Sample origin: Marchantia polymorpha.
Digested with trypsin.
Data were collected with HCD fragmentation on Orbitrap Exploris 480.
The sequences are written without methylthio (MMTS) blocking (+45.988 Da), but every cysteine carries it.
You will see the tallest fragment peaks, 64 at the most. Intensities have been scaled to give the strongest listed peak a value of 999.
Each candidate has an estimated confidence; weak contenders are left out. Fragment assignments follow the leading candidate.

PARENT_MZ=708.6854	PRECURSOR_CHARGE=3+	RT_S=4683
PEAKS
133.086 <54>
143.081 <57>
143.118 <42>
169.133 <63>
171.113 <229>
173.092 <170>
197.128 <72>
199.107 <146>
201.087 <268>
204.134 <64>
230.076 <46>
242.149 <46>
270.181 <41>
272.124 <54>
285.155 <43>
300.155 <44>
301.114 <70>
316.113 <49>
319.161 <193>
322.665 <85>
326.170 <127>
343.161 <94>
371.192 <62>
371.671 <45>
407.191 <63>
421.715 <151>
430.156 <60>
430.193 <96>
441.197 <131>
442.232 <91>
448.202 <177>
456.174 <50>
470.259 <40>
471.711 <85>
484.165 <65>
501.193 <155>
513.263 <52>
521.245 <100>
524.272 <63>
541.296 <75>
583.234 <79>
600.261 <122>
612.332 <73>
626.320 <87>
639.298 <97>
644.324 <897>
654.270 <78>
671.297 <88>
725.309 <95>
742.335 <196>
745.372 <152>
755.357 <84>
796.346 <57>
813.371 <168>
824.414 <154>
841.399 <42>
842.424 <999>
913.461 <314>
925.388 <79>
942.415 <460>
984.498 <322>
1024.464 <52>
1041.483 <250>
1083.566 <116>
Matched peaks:
204.134 y2
319.161 y3
448.202 y4
644.324 y6
322.665 y6^2
745.372 y7
842.424 y8
421.715 y8^2
913.461 y9
984.498 y10
1083.566 y11
201.087 b2
316.113 b3
430.156 b4
501.193 b5
600.261 b6
671.297 b7
742.335 b8
813.371 b9
942.415 b10
1041.483 b11
430.193 y4-H2O
824.414 y8-H2O
484.165 b5-NH3
583.234 b6-NH3
654.270 b7-NH3
725.309 b8-NH3
796.346 b9-NH3
925.388 b10-NH3
1024.464 b11-NH3
173.092 a2
143.081 int(AA)
143.118 int(AV-CO)
169.133 int(PV-CO)
171.113 int(AV)
197.128 int(PV)
199.107 int(PT)
230.076 int(DN)
242.149 int(AVA)
270.181 int(VVA)
272.124 int(AAE)
285.155 int(NAV)
300.155 int(AEV)
301.114 int(DNA)
326.170 int(PVE)
343.161 int(AAAE)
371.192 int(AAEV)
441.197 int(PVEN[+0.9840])
524.272 int(PTPVE)
639.298 int(PTPVEN[+0.9840])
Match: AEDNAVAAAEVVAAPTPVEN[+0.9840]GK
Match confidence: almost certain, 99%
Mods: deamidation on N20 | Chemical formula: C90H146N24O35 | Monoisotopic mass: 2123.0382 Da | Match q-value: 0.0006 | Protein: Nucleolar protein 56 (AXG93_2415s1090, A0A176VUP9) | Location: 534-555 | Taxon: Marchantia polymorpha | Observed mass: 2123.034 Da | Stretches of unproven order: A1-E2, P17-V18, G21-K22